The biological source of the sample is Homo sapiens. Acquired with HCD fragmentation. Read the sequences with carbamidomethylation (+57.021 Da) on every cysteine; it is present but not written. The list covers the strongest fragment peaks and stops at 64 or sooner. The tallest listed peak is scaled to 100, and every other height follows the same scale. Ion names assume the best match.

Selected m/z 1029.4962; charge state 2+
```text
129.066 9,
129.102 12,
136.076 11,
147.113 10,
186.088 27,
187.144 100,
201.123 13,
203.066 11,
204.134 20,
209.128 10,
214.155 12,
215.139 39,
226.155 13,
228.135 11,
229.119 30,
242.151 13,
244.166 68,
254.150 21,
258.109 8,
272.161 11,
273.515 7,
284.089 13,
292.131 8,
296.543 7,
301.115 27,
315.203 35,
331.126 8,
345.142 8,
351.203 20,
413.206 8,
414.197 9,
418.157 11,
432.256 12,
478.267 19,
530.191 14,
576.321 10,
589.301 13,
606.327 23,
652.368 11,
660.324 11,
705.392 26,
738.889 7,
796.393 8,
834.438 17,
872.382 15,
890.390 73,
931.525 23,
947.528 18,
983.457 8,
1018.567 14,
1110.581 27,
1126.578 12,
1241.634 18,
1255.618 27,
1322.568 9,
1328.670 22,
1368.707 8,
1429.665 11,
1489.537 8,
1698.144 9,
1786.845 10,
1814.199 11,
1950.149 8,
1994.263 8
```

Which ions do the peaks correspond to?
147.11 (y1+) | 244.17 (y2+) | 315.20 (y3+) | 478.27 (y4+) | 606.33 (y5+) | 705.39 (y6+) | 834.44 (y7+) | 947.53 (y8+) | 1110.58 (y9+) | 1241.63 (y10+) | 1328.67 (y11+) | 1786.85 (y15+) | 215.14 (b2+) | 272.16 (b3+) | 129.10 (y1-H2O+) | 226.16 (y2-H2O+) | 589.30 (y5-NH3+) | 254.15 (b3-H2O+) | 187.14 (a2+) | 186.09 (internal GQ) | 201.12 (internal EV-CO) | 203.07 (internal DS) | 228.14 (internal VQ) | 229.12 (internal EV) | 292.13 (internal QY) | 301.12 (internal GQD) | 331.13 (internal QDS) | 414.20 (internal IGQD) | 418.16 (internal DSQS) | 136.08 (immonium Y)

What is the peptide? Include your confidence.
TIGQDSQSMYLEVQYAPK (99%)

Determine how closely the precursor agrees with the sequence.
Against the calculated m/z of 1029.4961, the error is +0.1 ppm.

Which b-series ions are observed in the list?
b2 and b3.